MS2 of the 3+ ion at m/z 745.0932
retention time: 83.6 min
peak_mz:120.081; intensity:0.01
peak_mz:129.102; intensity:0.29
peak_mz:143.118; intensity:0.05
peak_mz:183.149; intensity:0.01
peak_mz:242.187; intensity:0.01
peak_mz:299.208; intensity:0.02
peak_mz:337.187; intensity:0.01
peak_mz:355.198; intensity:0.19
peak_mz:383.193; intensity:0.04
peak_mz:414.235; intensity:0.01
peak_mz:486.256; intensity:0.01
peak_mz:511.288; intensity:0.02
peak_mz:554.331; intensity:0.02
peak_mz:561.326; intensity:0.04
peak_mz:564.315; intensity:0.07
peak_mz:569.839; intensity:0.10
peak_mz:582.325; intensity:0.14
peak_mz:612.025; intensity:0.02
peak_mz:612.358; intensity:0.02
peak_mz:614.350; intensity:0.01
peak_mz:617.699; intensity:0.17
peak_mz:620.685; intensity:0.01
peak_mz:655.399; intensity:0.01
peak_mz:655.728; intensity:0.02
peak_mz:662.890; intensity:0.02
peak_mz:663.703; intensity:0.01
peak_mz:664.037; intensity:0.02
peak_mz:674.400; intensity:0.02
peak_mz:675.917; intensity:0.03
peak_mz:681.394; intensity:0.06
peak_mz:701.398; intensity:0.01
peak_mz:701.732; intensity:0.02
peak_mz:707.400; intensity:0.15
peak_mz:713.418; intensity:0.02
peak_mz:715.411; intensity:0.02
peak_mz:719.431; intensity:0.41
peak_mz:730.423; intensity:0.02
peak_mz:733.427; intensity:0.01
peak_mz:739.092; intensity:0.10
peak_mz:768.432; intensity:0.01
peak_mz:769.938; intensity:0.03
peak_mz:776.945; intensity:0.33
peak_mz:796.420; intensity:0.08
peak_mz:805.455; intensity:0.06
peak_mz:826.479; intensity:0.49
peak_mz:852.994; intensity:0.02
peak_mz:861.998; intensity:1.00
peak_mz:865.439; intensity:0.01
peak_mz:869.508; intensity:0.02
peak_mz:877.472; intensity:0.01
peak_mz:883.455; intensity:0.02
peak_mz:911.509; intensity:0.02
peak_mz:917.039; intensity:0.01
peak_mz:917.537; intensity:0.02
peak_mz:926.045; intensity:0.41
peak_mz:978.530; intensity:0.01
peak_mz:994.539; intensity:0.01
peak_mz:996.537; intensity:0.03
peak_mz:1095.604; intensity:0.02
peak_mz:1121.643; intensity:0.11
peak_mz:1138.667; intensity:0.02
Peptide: [Gln->pyro-Glu]-QTGIKAVDSLVPIGRGQRELI
How sure: fairly high
Formula: C98H169N29O30; Monoisotopic mass: 2232.2590 Da; Backbone bonds with an ion: 10 of 20; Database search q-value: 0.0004; Organism: Homo sapiens
Ion assignments:
peak_mz:120.081; intensity:0.01; assignment:none
peak_mz:129.102; intensity:0.29; assignment:none
peak_mz:143.118; intensity:0.05; assignment:none
peak_mz:183.149; intensity:0.01; assignment:none
peak_mz:242.187; intensity:0.01; assignment:internal IK
peak_mz:299.208; intensity:0.02; assignment:internal GIK
peak_mz:337.187; intensity:0.01; assignment:none
peak_mz:355.198; intensity:0.19; assignment:a4
peak_mz:383.193; intensity:0.04; assignment:b4
peak_mz:414.235; intensity:0.01; assignment:internal KAVD
peak_mz:486.256; intensity:0.01; assignment:none
peak_mz:511.288; intensity:0.02; assignment:b5
peak_mz:554.331; intensity:0.02; assignment:a6
peak_mz:561.326; intensity:0.04; assignment:y10-17^2
peak_mz:564.315; intensity:0.07; assignment:b6-18
peak_mz:569.839; intensity:0.10; assignment:y10^2
peak_mz:582.325; intensity:0.14; assignment:b6
peak_mz:612.025; intensity:0.02; assignment:none
peak_mz:612.358; intensity:0.02; assignment:none
peak_mz:614.350; intensity:0.01; assignment:none
peak_mz:617.699; intensity:0.17; assignment:none
peak_mz:620.685; intensity:0.01; assignment:none
peak_mz:655.399; intensity:0.01; assignment:none
peak_mz:655.728; intensity:0.02; assignment:none
peak_mz:662.890; intensity:0.02; assignment:none
peak_mz:663.703; intensity:0.01; assignment:none
peak_mz:664.037; intensity:0.02; assignment:none
peak_mz:674.400; intensity:0.02; assignment:y19^3
peak_mz:675.917; intensity:0.03; assignment:y12^2
peak_mz:681.394; intensity:0.06; assignment:b7
peak_mz:701.398; intensity:0.01; assignment:none
peak_mz:701.732; intensity:0.02; assignment:none
peak_mz:707.400; intensity:0.15; assignment:none
peak_mz:713.418; intensity:0.02; assignment:none
peak_mz:715.411; intensity:0.02; assignment:y6
peak_mz:719.431; intensity:0.41; assignment:y13^2
peak_mz:730.423; intensity:0.02; assignment:none
peak_mz:733.427; intensity:0.01; assignment:none
peak_mz:739.092; intensity:0.10; assignment:precursor-18^3
peak_mz:768.432; intensity:0.01; assignment:y14-17^2
peak_mz:769.938; intensity:0.03; assignment:none
peak_mz:776.945; intensity:0.33; assignment:y14^2
peak_mz:796.420; intensity:0.08; assignment:b8
peak_mz:805.455; intensity:0.06; assignment:none
peak_mz:826.479; intensity:0.49; assignment:y15^2
peak_mz:852.994; intensity:0.02; assignment:y16-18^2
peak_mz:861.998; intensity:1.00; assignment:y16^2
peak_mz:865.439; intensity:0.01; assignment:b9-18
peak_mz:869.508; intensity:0.02; assignment:none
peak_mz:877.472; intensity:0.01; assignment:none
peak_mz:883.455; intensity:0.02; assignment:b9
peak_mz:911.509; intensity:0.02; assignment:y8-17
peak_mz:917.039; intensity:0.01; assignment:y17-18^2
peak_mz:917.537; intensity:0.02; assignment:y17-17^2
peak_mz:926.045; intensity:0.41; assignment:y17^2
peak_mz:978.530; intensity:0.01; assignment:b10-18
peak_mz:994.539; intensity:0.01; assignment:none
peak_mz:996.537; intensity:0.03; assignment:b10
peak_mz:1095.604; intensity:0.02; assignment:b11
peak_mz:1121.643; intensity:0.11; assignment:y10-17
peak_mz:1138.667; intensity:0.02; assignment:y10

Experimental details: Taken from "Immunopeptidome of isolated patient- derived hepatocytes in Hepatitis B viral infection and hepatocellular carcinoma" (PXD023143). In terms of species, the sample is from Homo sapiens. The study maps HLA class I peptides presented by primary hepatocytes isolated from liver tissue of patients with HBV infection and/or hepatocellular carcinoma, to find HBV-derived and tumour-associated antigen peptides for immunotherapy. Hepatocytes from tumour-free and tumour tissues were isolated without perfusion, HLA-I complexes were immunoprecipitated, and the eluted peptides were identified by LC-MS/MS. Recorded for this sample: extract: HLA-I bound peptides (immunoprecipitation). Sample preparation did not include digestion with a protease. Tandem mass spectra were obtained on Orbitrap Fusion Lumos by means of HCD fragmentation.